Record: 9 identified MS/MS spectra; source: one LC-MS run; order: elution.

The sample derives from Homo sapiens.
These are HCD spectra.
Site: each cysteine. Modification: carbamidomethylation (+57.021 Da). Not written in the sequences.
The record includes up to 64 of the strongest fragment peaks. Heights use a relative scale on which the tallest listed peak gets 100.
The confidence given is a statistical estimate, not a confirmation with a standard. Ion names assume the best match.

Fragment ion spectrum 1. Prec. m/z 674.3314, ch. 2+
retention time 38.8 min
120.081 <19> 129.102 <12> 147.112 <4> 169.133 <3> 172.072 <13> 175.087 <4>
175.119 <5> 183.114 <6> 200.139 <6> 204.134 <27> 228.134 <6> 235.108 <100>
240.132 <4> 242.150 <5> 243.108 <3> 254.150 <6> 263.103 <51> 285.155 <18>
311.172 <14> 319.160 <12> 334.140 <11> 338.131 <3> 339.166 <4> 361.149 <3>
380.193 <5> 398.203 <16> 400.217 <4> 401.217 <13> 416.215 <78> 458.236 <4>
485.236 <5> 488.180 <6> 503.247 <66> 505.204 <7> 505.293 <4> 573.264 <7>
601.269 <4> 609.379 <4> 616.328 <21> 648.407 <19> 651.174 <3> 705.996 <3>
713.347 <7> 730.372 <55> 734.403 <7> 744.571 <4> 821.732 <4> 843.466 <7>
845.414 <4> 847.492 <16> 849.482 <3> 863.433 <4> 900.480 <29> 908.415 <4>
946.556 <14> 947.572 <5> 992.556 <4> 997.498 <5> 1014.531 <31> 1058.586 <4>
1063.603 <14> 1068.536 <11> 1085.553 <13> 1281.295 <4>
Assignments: 147.11 = y1 +K, 204.13 = y2 +G, 319.16 = y3 +D, 416.22 = y4 +P, 503.25 = y5 +S, 616.33 = y6 +I, 730.37 = y7 +N, 843.47 = y8 +I, 900.48 = y9 +G, 1014.53 = y10 +N, 1085.55 = y11 +A, 263.10 = b2 +DF, 334.14 = b3 +A, 505.20 = b5 +NG, 845.41 = b8 +INI, 129.10 = y1-H2O, 398.20 = y4-H2O, 485.24 = y5-H2O, 713.35 = y7-NH3, 997.50 = y10-NH3, 1068.54 = y11-NH3, 488.18 = b5-NH3, 601.27 = b6-NH3, 235.11 = a2, 172.07 = NG internal, 200.14 = IN-CO internal, 228.13 = IN internal, 243.11 = ANG internal, 285.16 = NGI internal, 120.08 = immonium F
What it could be: {"DFANGINISPDGK": "almost certain, 99%"}
Precursor mass error: +1.2 ppm; Intensity explained: 76%; Measured neutral mass: 1346.648 Da

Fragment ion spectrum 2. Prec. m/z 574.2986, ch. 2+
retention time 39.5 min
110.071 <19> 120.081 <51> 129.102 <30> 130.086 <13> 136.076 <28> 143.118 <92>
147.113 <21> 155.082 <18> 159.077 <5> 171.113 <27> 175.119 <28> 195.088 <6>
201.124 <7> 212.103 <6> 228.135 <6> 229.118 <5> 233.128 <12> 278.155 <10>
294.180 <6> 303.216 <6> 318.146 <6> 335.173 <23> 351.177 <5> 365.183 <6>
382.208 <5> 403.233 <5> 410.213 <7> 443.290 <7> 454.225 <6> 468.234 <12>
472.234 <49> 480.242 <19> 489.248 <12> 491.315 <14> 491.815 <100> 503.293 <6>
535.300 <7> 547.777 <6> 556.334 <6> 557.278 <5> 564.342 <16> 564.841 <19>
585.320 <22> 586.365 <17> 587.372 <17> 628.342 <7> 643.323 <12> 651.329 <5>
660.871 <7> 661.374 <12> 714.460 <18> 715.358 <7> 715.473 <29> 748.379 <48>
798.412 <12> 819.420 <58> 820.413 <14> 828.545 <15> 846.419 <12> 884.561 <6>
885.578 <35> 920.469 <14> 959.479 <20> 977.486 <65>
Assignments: 147.11 = y1 +K, 278.16 = y2 +M, 335.17 = y3 +G, 472.23 = y4 +H, 585.32 = y5 +I, 748.38 = y6 +Y, 819.42 = y7 +A, 410.21 = y7++, 920.47 = y8 +T, 977.49 = y9 +G, 489.25 = y9++, 171.11 = b2 +GL, 228.14 = b3 +G, 129.10 = y1-H2O, 130.09 = y1-NH3, 318.15 = y3-NH3, 454.23 = y4-H2O, 959.48 = y9-H2O, 480.24 = y9-H2O++, 382.21 = b5-H2O, 143.12 = a2, 159.08 = GT internal, 195.09 = HG internal, 110.07 = immonium H, 136.08 = immonium Y
What it could be: {"GLGTAYIHGMK": "almost certain, 99%"}
Precursor mass error: -2.5 ppm; Intensity explained: 51%; Measured neutral mass: 1146.583 Da

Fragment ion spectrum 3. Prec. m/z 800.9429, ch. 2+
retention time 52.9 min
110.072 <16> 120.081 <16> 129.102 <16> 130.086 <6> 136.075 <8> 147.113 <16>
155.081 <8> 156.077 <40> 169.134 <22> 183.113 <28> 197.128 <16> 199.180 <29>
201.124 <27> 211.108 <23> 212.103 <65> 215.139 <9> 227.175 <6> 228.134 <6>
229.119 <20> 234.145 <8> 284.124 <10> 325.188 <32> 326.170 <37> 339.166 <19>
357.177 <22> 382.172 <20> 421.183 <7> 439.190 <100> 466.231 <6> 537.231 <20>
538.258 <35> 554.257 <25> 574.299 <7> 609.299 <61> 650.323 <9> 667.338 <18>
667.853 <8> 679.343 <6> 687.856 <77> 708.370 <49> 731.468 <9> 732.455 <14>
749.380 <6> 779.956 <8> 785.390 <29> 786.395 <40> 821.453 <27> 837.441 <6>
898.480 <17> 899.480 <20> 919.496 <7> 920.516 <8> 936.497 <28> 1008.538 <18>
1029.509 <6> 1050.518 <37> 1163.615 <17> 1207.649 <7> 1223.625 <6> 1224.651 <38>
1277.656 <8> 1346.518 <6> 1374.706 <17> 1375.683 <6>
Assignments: 156.08 = y1 +H, 382.17 = y3 +PE, 439.19 = y4 +G, 538.26 = y5 +V, 609.30 = y6 +A, 708.37 = y7 +V, 821.45 = y8 +I, 1050.52 = y10 +ND, 1163.62 = y11 +L, 1277.66 = y12 +N, 1374.71 = y13 +P, 687.86 = y13++, 227.18 = b2 +LL, 421.18 = y4-H2O, 679.34 = y13-NH3++, 199.18 = a2, 155.08 = GP internal, 201.12 = DI-CO internal, 212.10 = PN internal, 228.13 = NL internal, 229.12 = DI internal, 284.12 = GPE internal, 325.19 = LPN internal, 554.26 = PNLND internal, 667.34 = PNLNDI internal, 110.07 = immonium H
What it could be: {"LLPNLNDIVAVGPEH": "almost certain, 99%"}
Precursor mass error: +5.7 ppm; Intensity explained: 57%; Measured neutral mass: 1599.871 Da

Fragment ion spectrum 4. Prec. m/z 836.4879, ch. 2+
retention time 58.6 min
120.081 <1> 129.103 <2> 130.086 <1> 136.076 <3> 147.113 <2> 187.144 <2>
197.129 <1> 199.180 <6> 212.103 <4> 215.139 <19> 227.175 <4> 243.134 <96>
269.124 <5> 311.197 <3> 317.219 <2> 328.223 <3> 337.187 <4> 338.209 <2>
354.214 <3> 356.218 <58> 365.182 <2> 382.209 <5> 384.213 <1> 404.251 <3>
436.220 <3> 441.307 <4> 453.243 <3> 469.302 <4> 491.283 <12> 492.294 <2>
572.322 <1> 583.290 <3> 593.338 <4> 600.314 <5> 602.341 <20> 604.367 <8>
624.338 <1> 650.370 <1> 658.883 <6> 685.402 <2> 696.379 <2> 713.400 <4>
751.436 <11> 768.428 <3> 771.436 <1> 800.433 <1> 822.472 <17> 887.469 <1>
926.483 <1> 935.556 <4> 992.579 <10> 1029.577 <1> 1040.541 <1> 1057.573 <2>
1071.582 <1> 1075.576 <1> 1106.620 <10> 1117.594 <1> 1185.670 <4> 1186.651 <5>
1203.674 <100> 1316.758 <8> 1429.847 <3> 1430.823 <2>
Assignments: 147.11 = y1 +K, 317.22 = y3 +GL, 404.25 = y4 +S, 491.28 = y5 +S, 604.37 = y6 +I, 751.44 = y7 +F, 822.47 = y8 +A, 935.56 = y9 +L, 992.58 = y10 +G, 1106.62 = y11 +N, 1203.67 = y12 +P, 602.34 = y12++, 1316.76 = y13 +L, 658.88 = y13++, 1429.85 = y14 +I, 243.13 = b2 +LE, 356.22 = b3 +I, 469.30 = b4 +L, 129.10 = y1-H2O, 130.09 = y1-NH3, 1185.67 = y12-H2O, 1186.65 = y12-NH3, 593.34 = y12-H2O++, 650.37 = y13-NH3++, 771.44 = y15-NH3++, 338.21 = b3-H2O, 215.14 = a2, 328.22 = a3, 441.31 = a4, 199.18 = IL-CO internal, 212.10 = PN internal, 227.18 = IL internal, 269.12 = PNG internal, 382.21 = LPNG internal, 453.24 = PNGLA internal, 600.31 = PNGLAF internal, 120.08 = immonium F
What it could be: {"LEILPNGLAFISSGLK": "almost certain, 99%"}
Precursor mass error: +0.3 ppm; Intensity explained: 89%; Measured neutral mass: 1670.961 Da

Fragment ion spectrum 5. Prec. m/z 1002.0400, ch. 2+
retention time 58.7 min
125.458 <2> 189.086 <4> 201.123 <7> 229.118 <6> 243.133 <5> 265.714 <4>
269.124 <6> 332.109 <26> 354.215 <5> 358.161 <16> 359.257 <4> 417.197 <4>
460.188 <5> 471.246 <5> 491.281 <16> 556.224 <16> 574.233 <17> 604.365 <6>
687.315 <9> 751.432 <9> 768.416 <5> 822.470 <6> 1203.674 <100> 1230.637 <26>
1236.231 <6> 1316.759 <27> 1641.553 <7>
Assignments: 491.28 = y5, 604.37 = y6 +I, 751.43 = y7 +F, 822.47 = y8 +A, 1203.67 = y12, 1316.76 = y13 +L, 332.11 = b3 +SED, 574.23 = b5 +LE, 687.32 = b6 +I, 556.22 = b5-H2O, 189.09 = a2, 201.12 = IS internal, 229.12 = DL internal, 243.13 = LE internal, 269.12 = PNG internal, 358.16 = EDL internal, 471.25 = DLEI internal
What it could be: {"SEDLEILPNGLAFISSGLK": "highly likely, 90%"}
Precursor mass error: +1.6 ppm; Intensity explained: 81%; Measured neutral mass: 2002.065 Da

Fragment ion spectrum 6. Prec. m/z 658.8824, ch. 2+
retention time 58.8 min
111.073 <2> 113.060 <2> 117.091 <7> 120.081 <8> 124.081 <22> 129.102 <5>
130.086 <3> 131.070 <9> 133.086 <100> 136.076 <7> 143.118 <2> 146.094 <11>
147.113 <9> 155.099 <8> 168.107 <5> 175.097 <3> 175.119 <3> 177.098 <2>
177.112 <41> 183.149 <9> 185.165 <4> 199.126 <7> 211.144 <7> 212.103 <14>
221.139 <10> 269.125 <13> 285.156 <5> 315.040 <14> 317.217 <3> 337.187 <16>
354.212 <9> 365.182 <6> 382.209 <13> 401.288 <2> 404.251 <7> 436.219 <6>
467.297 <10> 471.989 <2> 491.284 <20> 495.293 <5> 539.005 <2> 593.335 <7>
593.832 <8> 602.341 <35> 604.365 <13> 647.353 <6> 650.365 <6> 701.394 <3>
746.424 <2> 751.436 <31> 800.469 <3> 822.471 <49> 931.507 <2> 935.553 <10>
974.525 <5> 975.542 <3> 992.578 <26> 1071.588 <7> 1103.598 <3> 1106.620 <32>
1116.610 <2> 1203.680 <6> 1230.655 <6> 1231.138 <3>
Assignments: 147.11 = y1 +K, 317.22 = y3 +GL, 404.25 = y4 +S, 491.28 = y5 +S, 604.37 = y6 +I, 751.44 = y7 +F, 822.47 = y8 +A, 935.55 = y9 +L, 992.58 = y10 +G, 1106.62 = y11 +N, 1203.68 = y12 +P, 602.34 = y12++, 211.14 = b2 +LP, 382.21 = b4 +NG, 495.29 = b5 +L, 129.10 = y1-H2O, 130.09 = y1-NH3, 593.34 = y12-H2O++, 593.83 = y12-NH3++, 365.18 = b4-NH3, 183.15 = a2, 354.21 = a4, 467.30 = a5, 650.37 = prec-NH3++, 212.10 = PN internal, 269.13 = PNG internal, 285.16 = NGL internal, 120.08 = immonium F
What it could be: {"LPNGLAFISSGLK": "almost certain, 99%"}
Precursor mass error: +0.2 ppm; Intensity explained: 53%; Measured neutral mass: 1315.750 Da

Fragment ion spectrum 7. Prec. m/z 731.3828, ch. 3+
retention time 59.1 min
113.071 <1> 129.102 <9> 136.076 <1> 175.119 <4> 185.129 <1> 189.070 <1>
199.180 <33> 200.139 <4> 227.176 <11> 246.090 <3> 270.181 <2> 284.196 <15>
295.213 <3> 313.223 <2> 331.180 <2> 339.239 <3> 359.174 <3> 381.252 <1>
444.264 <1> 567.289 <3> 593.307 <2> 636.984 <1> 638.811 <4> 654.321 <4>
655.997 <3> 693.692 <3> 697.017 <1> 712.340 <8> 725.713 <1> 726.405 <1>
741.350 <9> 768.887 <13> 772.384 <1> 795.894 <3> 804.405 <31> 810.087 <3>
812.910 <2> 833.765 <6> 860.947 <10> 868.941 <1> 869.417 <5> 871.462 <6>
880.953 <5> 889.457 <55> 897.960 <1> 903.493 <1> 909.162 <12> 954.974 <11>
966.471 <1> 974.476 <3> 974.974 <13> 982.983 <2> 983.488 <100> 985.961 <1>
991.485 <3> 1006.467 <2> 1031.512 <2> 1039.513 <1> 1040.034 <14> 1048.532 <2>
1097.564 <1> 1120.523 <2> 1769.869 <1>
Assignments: 175.12 = y1 +R, 567.29 = y4 +YQT, 654.32 = y5 +S, 741.35 = y6 +S, 869.42 = y7 +Q, 1006.47 = y8 +H, 1120.52 = y9 +N, 638.81 = y10++ +R, 712.34 = y11++ +F, 768.89 = y12++ +L, 804.41 = y13++ +A, 860.95 = y14++ +L, 889.46 = y15++ +G, 954.97 = y16++ +M, 636.98 = y16+++, 983.49 = y17++ +G, 656.00 = y17+++, 1040.03 = y18++ +L, 693.69 = y18+++, 227.18 = b2 +LL, 284.20 = b3 +G, 726.41 = b13++, 795.89 = y13-NH3++, 880.95 = y15-NH3++, 974.48 = y17-H2O++, 974.97 = y17-NH3++, 1031.51 = y18-NH3++, 199.18 = a2, 725.71 = prec-NH3+++, 185.13 = LA internal, 189.07 = GM internal, 246.09 = GMG internal, 359.17 = LGMG internal, 136.08 = immonium Y
What it could be: {"LLGMGLALFRNHQSSYQTR": "almost certain, 99%"}
Precursor mass error: -2.5 ppm; Intensity explained: 83%; Measured neutral mass: 2191.127 Da

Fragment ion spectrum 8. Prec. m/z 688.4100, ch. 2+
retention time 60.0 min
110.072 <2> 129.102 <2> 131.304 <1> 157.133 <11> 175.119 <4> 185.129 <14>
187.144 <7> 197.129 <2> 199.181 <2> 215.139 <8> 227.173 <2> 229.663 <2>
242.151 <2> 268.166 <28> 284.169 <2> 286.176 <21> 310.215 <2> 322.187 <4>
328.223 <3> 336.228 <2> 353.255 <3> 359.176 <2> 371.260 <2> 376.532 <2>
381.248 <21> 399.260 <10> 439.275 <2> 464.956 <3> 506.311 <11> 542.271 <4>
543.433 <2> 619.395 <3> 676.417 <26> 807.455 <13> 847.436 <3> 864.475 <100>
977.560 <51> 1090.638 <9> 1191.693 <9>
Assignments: 175.12 = y1 +R, 322.19 = y2 +F, 506.31 = y4 +AL, 619.40 = y5 +L, 676.42 = y6 +G, 807.46 = y7 +M, 864.48 = y8 +G, 977.56 = y9 +L, 1090.64 = y10 +L, 1191.69 = y11 +T, 185.13 = b2 +AL, 286.18 = b3 +T, 399.26 = b4 +L, 268.17 = b3-H2O, 381.25 = b4-H2O, 157.13 = a2, 187.14 = LT-CO internal, 197.13 = LT-H2O internal, 215.14 = LT internal, 242.15 = GLA internal, 310.22 = LTL-H2O internal, 328.22 = LTL internal, 359.18 = LGMG internal
What it could be: {"ALTLLGMGLALFR": "almost certain, 99%"}
Precursor mass error: -0.2 ppm; Intensity explained: 91%; Measured neutral mass: 1374.805 Da

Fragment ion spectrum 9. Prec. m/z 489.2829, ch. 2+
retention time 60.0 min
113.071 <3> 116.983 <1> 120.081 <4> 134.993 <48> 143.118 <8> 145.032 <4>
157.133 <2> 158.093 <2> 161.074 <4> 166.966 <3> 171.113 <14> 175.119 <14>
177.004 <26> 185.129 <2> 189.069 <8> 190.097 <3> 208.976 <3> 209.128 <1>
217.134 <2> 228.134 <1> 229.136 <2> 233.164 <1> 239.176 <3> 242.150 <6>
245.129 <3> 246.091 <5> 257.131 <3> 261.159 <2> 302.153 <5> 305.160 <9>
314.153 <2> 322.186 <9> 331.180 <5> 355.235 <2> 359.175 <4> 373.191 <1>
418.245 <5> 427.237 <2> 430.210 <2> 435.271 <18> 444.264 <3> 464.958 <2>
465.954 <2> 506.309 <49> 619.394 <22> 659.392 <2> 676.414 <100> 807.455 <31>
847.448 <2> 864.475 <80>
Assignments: 175.12 = y1 +R, 322.19 = y2 +F, 435.27 = y3 +L, 506.31 = y4 +A, 619.39 = y5 +L, 676.41 = y6 +G, 807.46 = y7 +M, 864.48 = y8 +G, 171.11 = b2 +LG, 302.15 = b3 +M, 359.18 = b4 +G, 158.09 = y1-NH3, 305.16 = y2-NH3, 418.25 = y3-NH3, 659.39 = y6-NH3, 847.45 = y8-NH3, 143.12 = a2, 331.18 = a4, 157.13 = LA-CO internal, 161.07 = GM-CO internal, 185.13 = LA internal, 189.07 = GM internal, 233.16 = LF-CO internal, 242.15 = GLA internal, 246.09 = GMG internal, 261.16 = LF internal, 355.24 = GLAL internal, 373.19 = MGLA internal, 120.08 = immonium F
What it could be: {"LGMGLALFR": "almost certain, 99%"}
Precursor mass error: -1.6 ppm; Intensity explained: 78%; Measured neutral mass: 976.551 Da